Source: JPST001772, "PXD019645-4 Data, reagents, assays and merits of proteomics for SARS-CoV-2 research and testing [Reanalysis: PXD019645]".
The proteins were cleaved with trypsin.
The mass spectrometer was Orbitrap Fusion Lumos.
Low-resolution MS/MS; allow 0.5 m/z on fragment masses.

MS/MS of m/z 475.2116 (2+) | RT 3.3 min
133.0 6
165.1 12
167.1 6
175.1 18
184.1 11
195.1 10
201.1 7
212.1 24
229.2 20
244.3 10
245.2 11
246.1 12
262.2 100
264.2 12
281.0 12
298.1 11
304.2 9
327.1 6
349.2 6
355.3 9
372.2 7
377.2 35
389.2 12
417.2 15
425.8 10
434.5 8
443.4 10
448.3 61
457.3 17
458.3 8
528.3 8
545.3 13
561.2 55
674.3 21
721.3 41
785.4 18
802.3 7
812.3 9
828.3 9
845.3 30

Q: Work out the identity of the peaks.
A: 175.1 is y1+; 262.2 is y2+; 377.2 is y3+; 448.3 is y4+; 561.2 is y5+; 721.3 is y6+; 229.2 is b2+; 389.2 is b3+; 245.2 is y2-NH3+; 212.1 is b2-NH3+; 372.2 is b3-NH3+; 201.1 is a2+; 545.3 is a5+

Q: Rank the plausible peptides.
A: NNC[+57.0215]LADSR (99%)

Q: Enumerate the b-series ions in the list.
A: b2 and b3.

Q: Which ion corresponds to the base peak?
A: Ion y2+ is the peak at m/z 262.2: the last 2 residues (SR), charge 1+.